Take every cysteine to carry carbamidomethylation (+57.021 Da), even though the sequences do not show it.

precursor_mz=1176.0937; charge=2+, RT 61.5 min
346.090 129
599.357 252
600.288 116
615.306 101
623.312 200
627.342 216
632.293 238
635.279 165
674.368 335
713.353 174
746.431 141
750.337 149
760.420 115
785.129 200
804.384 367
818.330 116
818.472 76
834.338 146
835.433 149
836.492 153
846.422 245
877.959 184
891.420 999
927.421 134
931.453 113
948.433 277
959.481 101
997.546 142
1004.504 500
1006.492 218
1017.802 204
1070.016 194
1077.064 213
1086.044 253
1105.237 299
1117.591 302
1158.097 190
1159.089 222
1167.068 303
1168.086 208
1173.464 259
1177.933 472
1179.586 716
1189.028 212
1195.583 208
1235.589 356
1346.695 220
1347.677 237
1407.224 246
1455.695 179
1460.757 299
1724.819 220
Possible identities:
#1 LVDWLSEYDILLSSSHPTIY, probability 90%
Monoisotopic mass: 2350.1733 Da
Share of listed intensity explained: 33%
Bonds covered: 7 of 19
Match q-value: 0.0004
Precursor neutral mass: 2350.173 Da
Order not fixed by the main ion series: L1-V2, D3-L5, S6-Y8, D9-I10, S14-Y20
Explained peaks: {"599.357": "a5", "627.342": "b5", "804.384": "y7", "891.420": "y8", "1004.504": "y9", "1006.492": "b8", "1070.016": "y18^2", "1117.591": "y10", "1167.068": "p-18^2", "1347.677": "b11", "1460.757": "b12", "1724.819": "y15"}

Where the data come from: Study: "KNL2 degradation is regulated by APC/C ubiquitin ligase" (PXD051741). organism=Arabidopsis thaliana. Sample conditions: extract: IgG bead affinity purification, in-gel tryptic digest. enzyme=trypsin. Mass spectrometer: maXis.